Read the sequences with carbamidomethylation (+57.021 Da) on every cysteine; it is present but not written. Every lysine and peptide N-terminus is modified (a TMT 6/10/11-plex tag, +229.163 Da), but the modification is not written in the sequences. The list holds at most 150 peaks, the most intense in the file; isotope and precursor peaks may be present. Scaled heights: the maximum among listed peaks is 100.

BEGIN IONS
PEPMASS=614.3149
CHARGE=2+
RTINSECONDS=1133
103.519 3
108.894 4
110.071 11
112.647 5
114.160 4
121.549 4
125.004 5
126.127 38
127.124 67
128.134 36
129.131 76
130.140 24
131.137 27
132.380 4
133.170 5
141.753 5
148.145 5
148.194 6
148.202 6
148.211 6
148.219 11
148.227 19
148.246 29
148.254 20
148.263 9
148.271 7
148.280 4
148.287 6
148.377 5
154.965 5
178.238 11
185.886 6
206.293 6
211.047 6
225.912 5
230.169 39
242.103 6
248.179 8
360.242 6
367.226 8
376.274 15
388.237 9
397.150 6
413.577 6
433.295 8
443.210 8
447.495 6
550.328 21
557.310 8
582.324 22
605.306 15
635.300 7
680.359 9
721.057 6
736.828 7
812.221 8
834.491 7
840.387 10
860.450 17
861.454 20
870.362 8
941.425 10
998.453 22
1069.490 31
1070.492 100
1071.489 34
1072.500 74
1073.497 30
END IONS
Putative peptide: GTCSCGK
Confidence: fairly high
Competing matches: none
Precursor error: -0.1 ppm
Share of listed intensity explained: 36%
Species: Felis catus
Residues whose order the peaks leave open: G1-T2
Fragment matches: reporter 126.13; reporter 127.12; reporter 128.13; reporter 129.13; reporter 130.14; reporter 131.14; intact tag 230.17; a_2 360.24; y_1 376.27; b_2 388.24; y_2 433.30; parent-H2O++ 605.31; b_4 635.30; y_4 680.36; y_5 840.39

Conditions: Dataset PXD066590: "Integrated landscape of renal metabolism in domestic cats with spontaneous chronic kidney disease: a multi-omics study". Sample from Felis catus. Digested with trypsin. MS instrument: Orbitrap Fusion Lumos.